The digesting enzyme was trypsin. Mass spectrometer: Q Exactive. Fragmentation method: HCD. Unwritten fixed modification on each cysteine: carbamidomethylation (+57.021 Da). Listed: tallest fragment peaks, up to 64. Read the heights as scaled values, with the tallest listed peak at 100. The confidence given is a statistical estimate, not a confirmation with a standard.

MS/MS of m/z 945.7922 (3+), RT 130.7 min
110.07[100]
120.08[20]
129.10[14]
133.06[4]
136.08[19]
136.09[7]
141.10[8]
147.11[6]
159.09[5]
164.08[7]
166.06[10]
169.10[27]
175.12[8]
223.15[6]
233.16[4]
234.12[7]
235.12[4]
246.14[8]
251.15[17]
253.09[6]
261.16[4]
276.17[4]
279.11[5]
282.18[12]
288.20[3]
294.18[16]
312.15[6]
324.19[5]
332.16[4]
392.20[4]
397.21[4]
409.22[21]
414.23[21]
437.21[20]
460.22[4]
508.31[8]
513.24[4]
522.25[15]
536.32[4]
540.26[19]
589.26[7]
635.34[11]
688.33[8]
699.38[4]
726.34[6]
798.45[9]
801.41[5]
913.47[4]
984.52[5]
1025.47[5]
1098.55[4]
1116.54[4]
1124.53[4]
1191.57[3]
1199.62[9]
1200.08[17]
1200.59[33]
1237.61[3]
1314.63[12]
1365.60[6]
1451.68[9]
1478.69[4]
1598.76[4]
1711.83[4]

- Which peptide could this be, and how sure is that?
  ADIHPAYQEVLFHDTNADVYFLTR
Confidence: near certain, 99%
Lower-ranked matches: nothing close

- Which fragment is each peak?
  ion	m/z
imm(H)	110.07
imm(F)	120.08
imm(Y)	136.08
int PA-CO	141.10
int PA	169.10
y1	175.12
int IH-CO	223.15
int LF-CO	233.16
int IH	251.15
int HD	253.09
int LF	261.16
y2	276.17
int PAY	332.16
a4	409.22
b4	437.21
int PAYQ	460.22
b9^2+	513.24
y4	536.32
int PAYQE	589.26
int PAYQEV	688.33
y5	699.38
y12^2+	726.34
y6	798.45
y7	913.47
y8	984.52
b9	1025.47
y9	1098.55
b10	1124.53
y20-NH3^2+	1191.57
y20^2+	1200.08
y20^2+ iso1	1200.59
b11	1237.61
y11	1314.63
y12	1451.68
y13	1598.76
y14	1711.83

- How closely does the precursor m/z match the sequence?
  The m/z calculates to 945.7961, so the error is -4.1 ppm.